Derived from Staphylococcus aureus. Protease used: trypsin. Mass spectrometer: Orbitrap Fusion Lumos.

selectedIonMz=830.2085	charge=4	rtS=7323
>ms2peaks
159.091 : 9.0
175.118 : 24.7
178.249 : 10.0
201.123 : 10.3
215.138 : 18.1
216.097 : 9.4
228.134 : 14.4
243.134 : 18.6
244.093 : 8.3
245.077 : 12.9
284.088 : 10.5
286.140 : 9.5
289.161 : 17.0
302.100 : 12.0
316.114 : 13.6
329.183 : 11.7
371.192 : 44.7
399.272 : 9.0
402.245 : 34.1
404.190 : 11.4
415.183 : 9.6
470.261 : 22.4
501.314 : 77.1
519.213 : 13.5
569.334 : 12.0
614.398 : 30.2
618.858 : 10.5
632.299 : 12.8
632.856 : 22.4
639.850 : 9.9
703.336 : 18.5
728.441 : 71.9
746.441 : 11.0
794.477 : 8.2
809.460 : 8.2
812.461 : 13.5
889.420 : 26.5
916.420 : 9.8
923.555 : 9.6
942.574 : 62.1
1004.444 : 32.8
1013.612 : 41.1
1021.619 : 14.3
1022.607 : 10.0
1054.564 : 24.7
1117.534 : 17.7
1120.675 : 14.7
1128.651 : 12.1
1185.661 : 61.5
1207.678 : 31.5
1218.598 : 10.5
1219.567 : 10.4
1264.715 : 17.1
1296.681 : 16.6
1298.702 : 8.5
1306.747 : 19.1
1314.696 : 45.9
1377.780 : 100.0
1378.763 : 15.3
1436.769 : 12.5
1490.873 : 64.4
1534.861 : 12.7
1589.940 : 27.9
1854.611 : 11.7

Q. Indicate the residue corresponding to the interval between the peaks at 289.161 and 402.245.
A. The gap is 113.084, which matches leucine or isoleucine (L/I), residue mass 113.084.

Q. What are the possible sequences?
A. LEQVVQSNRPILIVADEVEGDALTNIVLNR
Certainty: 99%

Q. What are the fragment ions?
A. 175.12 -> y1, 215.14 -> a2, 216.10 -> internal QS, 228.13 -> internal QV, 243.13 -> b2, 244.09 -> internal GDA, 245.08 -> internal DE, 284.09 -> internal EGD-H2O, 286.14 -> internal VAD, 289.16 -> y2, 302.10 -> internal EGD, 316.11 -> internal ADE, 329.18 -> internal LTN, 371.19 -> b3, 402.25 -> y3, 415.18 -> internal VADE, 470.26 -> b4, 501.31 -> y4, 569.33 -> b5, 614.40 -> y5, 632.86 -> b11²⁺, 728.44 -> y6, 812.46 -> y7-NH3, 942.57 -> y8, 1013.61 -> y9, 1054.56 -> b9, 1185.66 -> y11, 1264.72 -> b11, 1296.68 -> y12-H2O, 1314.70 -> y12, 1377.78 -> b12, 1490.87 -> b13, 1589.94 -> b14